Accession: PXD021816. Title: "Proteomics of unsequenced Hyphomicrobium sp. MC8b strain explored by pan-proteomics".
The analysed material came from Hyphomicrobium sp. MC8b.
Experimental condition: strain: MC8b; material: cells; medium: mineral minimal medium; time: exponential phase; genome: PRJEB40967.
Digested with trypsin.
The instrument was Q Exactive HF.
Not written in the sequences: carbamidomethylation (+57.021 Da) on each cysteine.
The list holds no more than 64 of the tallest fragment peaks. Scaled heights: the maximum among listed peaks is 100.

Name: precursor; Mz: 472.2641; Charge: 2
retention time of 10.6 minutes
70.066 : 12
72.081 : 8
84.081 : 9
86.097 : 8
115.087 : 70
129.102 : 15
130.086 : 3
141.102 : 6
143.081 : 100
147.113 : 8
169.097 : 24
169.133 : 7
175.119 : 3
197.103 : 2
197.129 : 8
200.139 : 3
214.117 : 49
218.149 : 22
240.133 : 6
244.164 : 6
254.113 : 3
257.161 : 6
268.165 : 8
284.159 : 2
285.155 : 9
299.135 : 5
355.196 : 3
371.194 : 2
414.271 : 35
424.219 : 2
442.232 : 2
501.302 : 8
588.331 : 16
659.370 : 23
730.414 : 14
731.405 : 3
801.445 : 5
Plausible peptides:
  AAAAASSPVAK, probability 99%
Mods: none
Calculated mass: 942.5134 Da
From protein: Large ribosomal subunit protein bL20 (rplT, A0A1I7MUA9)
Stretches of unproven order: P8-V9
Interpreted peaks:
70.066 : 12 = imm P
72.081 : 8 = imm V
84.081 : 9 = imm K-NH3
86.097 : 8 = ?
115.087 : 70 = a2
129.102 : 15 = y1-H2O
130.086 : 3 = y1-NH3
141.102 : 6 = ?
143.081 : 100 = b2
147.113 : 8 = y1
169.097 : 24 = ?
169.133 : 7 = internal PV-CO
175.119 : 3 = ?
197.103 : 2 = ?
197.129 : 8 = internal PV
200.139 : 3 = y2-H2O
214.117 : 49 = b3
218.149 : 22 = y2
240.133 : 6 = ?
244.164 : 6 = ?
254.113 : 3 = ?
257.161 : 6 = a4
268.165 : 8 = internal PVA
284.159 : 2 = internal SPV
285.155 : 9 = b4
299.135 : 5 = ?
355.196 : 3 = internal SPVA
371.194 : 2 = internal SSPV
414.271 : 35 = y4
424.219 : 2 = ?
442.232 : 2 = ?
501.302 : 8 = y5
588.331 : 16 = y6
659.370 : 23 = y7
730.414 : 14 = y8
731.405 : 3 = ?
801.445 : 5 = y9